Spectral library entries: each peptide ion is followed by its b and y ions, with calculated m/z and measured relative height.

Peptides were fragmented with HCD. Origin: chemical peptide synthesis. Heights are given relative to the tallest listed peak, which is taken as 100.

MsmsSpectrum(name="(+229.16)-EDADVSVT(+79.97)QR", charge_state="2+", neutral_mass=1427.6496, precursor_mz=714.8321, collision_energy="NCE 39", peaks=[
    (175.119,46,"y1"),
    (303.178,32,"y2"),
    (359.213,18,"b1"),
    (474.240,46,"b2"),
    (545.277,12,"b3"),
    (660.304,100,"b4"),
    (759.372,24,"b5"),
    (846.404,24,"b6"),
    (945.473,5,"b7")
])

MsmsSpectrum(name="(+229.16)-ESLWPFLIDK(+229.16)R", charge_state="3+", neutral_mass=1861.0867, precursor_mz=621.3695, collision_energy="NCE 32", peaks=[
    (175.119,7,"y1"),
    (266.692,100,"y2^2"),
    (324.206,3,"y3^2"),
    (359.213,5,"b1"),
    (437.290,2,"y5^2"),
    (446.245,3,"b2"),
    (532.377,6,"y2"),
    (559.329,24,"b3"),
    (647.404,3,"y3"),
    (652.390,5,"y8^2"),
    (708.932,2,"y9^2"),
    (745.408,29,"b4"),
    (752.448,10,"y10^2"),
    (760.488,3,"y4"),
    (844.495,11,"b10^2"),
    (873.572,2,"y5"),
    (989.529,6,"b6"),
    (1020.640,1,"y6"),
    (1102.613,3,"b7"),
    (1117.693,8,"y7"),
    (1215.698,1,"b8"),
    (1330.724,21,"b9")
])

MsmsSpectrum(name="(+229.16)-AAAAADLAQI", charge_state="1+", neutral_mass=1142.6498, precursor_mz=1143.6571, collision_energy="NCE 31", peaks=[
    (260.160,2,"y2"),
    (301.207,14,"b1"),
    (372.244,20,"b2"),
    (443.282,32,"b3"),
    (514.319,38,"b4"),
    (585.356,26,"b5"),
    (700.383,100,"b6"),
    (701.383,1,"y7"),
    (813.467,42,"b7"),
    (884.504,38,"b8"),
    (1012.562,17,"b9")
])

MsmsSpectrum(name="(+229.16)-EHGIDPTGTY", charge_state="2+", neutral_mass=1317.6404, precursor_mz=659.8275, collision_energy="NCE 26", peaks=[
    (182.081,7,"y1"),
    (283.129,8,"y2"),
    (340.150,2,"y3"),
    (359.213,3,"b1"),
    (391.206,25,"b5^2"),
    (439.732,7,"b6^2"),
    (490.256,15,"b7^2"),
    (496.272,9,"b2"),
    (518.767,19,"b8^2"),
    (538.251,33,"y5"),
    (553.293,9,"b3"),
    (569.291,23,"b9^2"),
    (653.278,8,"y6"),
    (666.377,27,"b4"),
    (781.404,100,"b5"),
    (878.457,3,"b6"),
    (960.442,1,"y9"),
    (979.505,8,"b7"),
    (1036.526,9,"b8"),
    (1137.574,1,"b9")
])

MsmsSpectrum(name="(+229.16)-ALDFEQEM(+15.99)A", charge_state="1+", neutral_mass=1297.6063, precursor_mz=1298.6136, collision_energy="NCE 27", peaks=[
    (237.090,1,"y2"),
    (301.207,17,"b1"),
    (366.133,2,"y3"),
    (414.291,26,"b2"),
    (494.192,4,"y4"),
    (529.318,100,"b3"),
    (676.387,37,"b4"),
    (770.303,2,"y6"),
    (805.429,77,"b5"),
    (933.488,58,"b6"),
    (998.414,4,"y8"),
    (1062.531,86,"b7"),
    (1209.566,26,"b8")
])

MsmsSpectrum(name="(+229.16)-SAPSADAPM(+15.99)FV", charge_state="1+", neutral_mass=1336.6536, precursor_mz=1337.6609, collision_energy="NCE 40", peaks=[
    (265.155,10,"y2"),
    (317.202,100,"b1"),
    (388.239,89,"b2"),
    (412.190,3,"y3"),
    (485.292,6,"b3"),
    (509.243,5,"y4"),
    (572.324,22,"b4"),
    (643.361,12,"b5"),
    (758.388,96,"b6"),
    (829.425,13,"b7"),
    (926.478,3,"b8")
])

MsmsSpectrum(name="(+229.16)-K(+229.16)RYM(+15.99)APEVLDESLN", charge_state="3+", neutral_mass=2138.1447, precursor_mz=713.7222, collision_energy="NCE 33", peaks=[
    (133.061,100,"y1"),
    (246.145,33,"y2"),
    (294.218,3,"b1^2"),
    (333.177,5,"y3"),
    (372.268,1,"b2^2"),
    (453.800,4,"b3^2"),
    (527.318,4,"b4^2"),
    (562.836,8,"b5^2"),
    (587.428,5,"b1"),
    (611.363,1,"b6^2"),
    (675.884,59,"b7^2"),
    (725.418,85,"b8^2"),
    (781.960,53,"b9^2"),
    (839.474,90,"b10^2"),
    (903.995,48,"b11^2"),
    (947.511,44,"b12^2"),
    (1004.053,5,"b13^2")
])

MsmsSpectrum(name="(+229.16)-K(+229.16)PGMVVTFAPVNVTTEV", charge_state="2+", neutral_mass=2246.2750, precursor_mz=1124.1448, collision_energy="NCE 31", peaks=[
    (247.129,3,"y2"),
    (348.177,4,"y3"),
    (449.224,4,"y4"),
    (548.293,1,"y5"),
    (587.428,43,"b1"),
    (659.901,27,"b8^2"),
    (662.336,2,"y6"),
    (695.420,100,"b9^2"),
    (743.946,3,"b10^2"),
    (793.481,21,"b11^2"),
    (850.502,41,"b12^2"),
    (858.457,11,"y8"),
    (872.543,4,"b4"),
    (900.036,32,"b13^2"),
    (950.560,8,"b14^2"),
    (971.611,10,"b5"),
    (1065.605,4,"b16^2"),
    (1070.680,14,"b6"),
    (1171.727,10,"b7"),
    (1318.796,19,"b8"),
    (1389.833,49,"b9"),
    (1585.954,4,"b11"),
    (1699.997,2,"b12")
])

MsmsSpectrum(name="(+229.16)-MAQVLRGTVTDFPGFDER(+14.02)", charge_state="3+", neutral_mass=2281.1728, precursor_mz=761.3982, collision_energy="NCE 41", peaks=[
    (189.135,39,"y1"),
    (318.177,100,"y2"),
    (361.211,49,"b1"),
    (367.677,3,"y6^2"),
    (432.248,39,"b2"),
    (433.204,4,"y3"),
    (441.211,3,"y7^2"),
    (464.784,5,"b6^2"),
    (543.818,2,"b8^2"),
    (560.306,28,"b3"),
    (580.273,1,"y4"),
    (593.352,3,"b9^2"),
    (637.294,5,"y5"),
    (643.876,3,"b10^2"),
    (659.375,25,"b4"),
    (701.390,49,"b11^2"),
    (734.347,13,"y6"),
    (772.459,10,"b5"),
    (774.924,5,"b12^2"),
    (823.450,3,"b13^2"),
    (851.961,3,"b14^2"),
    (881.415,21,"y7"),
    (925.495,1,"b15^2"),
    (961.492,7,"y17^2"),
    (983.009,3,"b16^2"),
    (996.442,2,"y8"),
    (1047.530,6,"b17^2"),
    (1097.490,3,"y9"),
    (1196.558,1,"y10"),
    (1354.627,2,"y12"),
    (1401.772,4,"b11")
])

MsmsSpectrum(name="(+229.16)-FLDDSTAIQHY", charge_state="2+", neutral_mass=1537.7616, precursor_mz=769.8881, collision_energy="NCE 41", peaks=[
    (182.081,2,"y1"),
    (319.140,66,"y2"),
    (377.239,55,"b1"),
    (447.199,2,"y3"),
    (490.323,33,"b2"),
    (605.350,69,"b3"),
    (720.377,100,"b4"),
    (807.409,45,"b5"),
    (908.456,65,"b6"),
    (979.493,61,"b7"),
    (1092.578,12,"b8"),
    (1220.636,3,"b9")
])